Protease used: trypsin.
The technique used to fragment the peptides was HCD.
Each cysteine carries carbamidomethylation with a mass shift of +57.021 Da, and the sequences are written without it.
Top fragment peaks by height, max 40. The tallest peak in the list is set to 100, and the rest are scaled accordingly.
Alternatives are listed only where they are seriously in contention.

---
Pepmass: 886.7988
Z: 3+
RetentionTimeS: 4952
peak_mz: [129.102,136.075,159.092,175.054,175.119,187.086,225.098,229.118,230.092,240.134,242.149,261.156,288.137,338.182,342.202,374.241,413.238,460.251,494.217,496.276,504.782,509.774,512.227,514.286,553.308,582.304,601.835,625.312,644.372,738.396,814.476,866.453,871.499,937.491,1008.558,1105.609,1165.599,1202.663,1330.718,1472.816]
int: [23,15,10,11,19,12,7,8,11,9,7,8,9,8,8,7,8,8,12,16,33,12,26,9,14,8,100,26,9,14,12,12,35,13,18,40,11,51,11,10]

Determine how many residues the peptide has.
It has 25 residues.

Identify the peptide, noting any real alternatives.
{"(+43.01)-MLSHLLQALDYGAPPHGGIALGLDR": "confident, 99%"}

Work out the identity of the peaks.
y12^2+ 601.835, y12 1202.663, y11 1105.609, y9 871.499, y10^2+ 504.782, b4 512.227, b5 625.312, y1 175.119, y10 1008.558, imm. Y 136.075, y11^2+ 553.308, b6 738.396, b8 937.491, y8 814.476, b4-H2O 494.217, b7 866.453, b10 1165.599, b1 175.054, y14 1330.718, b2 288.137, y6 644.372, internal LD 229.118, y4 460.251, internal LSH 338.182, internal LQ 242.149, internal SH 225.098

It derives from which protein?
Aspartate--tRNA ligase, mitochondrial (DARS2, Q6PI48), residues 563 to 587.

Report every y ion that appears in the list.
y1, y4, y6, y8, y9, y10, y11, y12 and y14.

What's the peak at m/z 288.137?
mz=288.137; ion=b2; description=the first 2 residues (ML), charge 1+